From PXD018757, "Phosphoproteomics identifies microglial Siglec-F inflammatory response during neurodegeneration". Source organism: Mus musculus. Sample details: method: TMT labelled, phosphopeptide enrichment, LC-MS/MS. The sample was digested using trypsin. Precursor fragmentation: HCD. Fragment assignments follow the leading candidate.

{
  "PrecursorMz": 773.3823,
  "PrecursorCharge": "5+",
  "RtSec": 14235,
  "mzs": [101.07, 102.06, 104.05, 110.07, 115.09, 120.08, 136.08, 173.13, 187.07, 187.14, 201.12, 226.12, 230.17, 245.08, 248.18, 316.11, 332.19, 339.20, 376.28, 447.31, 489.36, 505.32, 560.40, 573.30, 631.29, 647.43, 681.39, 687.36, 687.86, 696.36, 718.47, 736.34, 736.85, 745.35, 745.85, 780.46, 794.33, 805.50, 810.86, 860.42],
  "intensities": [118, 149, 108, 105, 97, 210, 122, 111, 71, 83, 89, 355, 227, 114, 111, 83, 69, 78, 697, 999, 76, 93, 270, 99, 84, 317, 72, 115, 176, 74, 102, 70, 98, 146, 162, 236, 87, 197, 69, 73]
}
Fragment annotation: y1+ at 376.28, y2+ at 447.31, y3+ at 560.40, y4+ at 647.43, y5+ at 718.47, y6+ at 805.50, b4+ at 681.39, b5+ at 780.46, b12++ at 794.33, b4-H2O++ at 332.19, b10-H3PO4++ at 631.29, b12-H3PO4++ at 745.35, b13-H3PO4++ at 810.86, int(LS-CO) at 173.13, int(AD) at 187.07, int(LS) at 201.12, int(PQ) at 226.12, int(DE) at 245.08, int(ADE) at 316.11, int(PQL) at 339.20, imm Q at 101.07, imm E at 102.06, imm M at 104.05, imm H at 110.07, intact tag at 230.17, b12-H3PO4++ isotope at 745.85
ID: [+229.1629]-HLSNVSS[+79.9663]TGS[+79.9663]IDMVDSPQLATLADEVSASLAK[+229.1629] as its M+1 isotope (20%); [+229.1629]-HLSNVS[+79.9663]S[+79.9663]TGSIDMVDSPQLATLADEVSASLAK[+229.1629] as its M+1 isotope (15%); [+229.1629]-HLSNVS[+79.9663]STGS[+79.9663]IDMVDSPQLATLADEVSASLAK[+229.1629] as its M+1 isotope (15%); [+229.1629]-HLSNVS[+79.9663]ST[+79.9663]GSIDMVDSPQLATLADEVSASLAK[+229.1629] as its M+1 isotope (10%)
Neutral mass: 3861.875 Da (M+1 peak)